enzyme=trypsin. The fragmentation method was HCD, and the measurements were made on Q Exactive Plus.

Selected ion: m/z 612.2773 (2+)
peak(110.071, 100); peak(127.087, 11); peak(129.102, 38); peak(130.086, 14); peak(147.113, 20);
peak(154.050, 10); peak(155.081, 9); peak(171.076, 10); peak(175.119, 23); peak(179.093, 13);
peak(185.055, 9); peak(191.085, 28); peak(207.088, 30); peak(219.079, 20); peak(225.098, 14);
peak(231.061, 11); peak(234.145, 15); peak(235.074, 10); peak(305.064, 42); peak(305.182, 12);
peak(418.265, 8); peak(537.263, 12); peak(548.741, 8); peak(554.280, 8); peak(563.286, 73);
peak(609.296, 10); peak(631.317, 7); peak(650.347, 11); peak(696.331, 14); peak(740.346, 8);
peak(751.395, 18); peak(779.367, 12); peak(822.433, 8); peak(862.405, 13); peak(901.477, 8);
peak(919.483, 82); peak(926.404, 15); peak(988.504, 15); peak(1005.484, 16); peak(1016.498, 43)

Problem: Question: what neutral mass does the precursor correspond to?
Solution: 1222.540 Da, which is the difference m/z − 1.00728 multiplied by 2.

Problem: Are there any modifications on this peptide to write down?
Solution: Yes. To be listed: oxidation on M1.

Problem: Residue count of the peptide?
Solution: Peptide length = 11 residues.

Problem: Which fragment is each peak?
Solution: 147.113: y1 +K, 234.145: y2 +S, 305.182: y3 +A, 418.265: y4 +L, 1005.484: y9, 219.079: b2 +M(+15.99)A, 129.102: y1-H2O, 130.086: y1-NH3, 155.081: b2-CH4SO, 191.085: a2

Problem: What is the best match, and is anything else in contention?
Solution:
1) M(+15.99)ASDQEQLASK | 0.90

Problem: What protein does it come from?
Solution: Trinucleotide repeat-containing gene 18 protein (TNRC18, O15417), residues 1619 to 1629.

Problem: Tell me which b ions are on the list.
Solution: b2.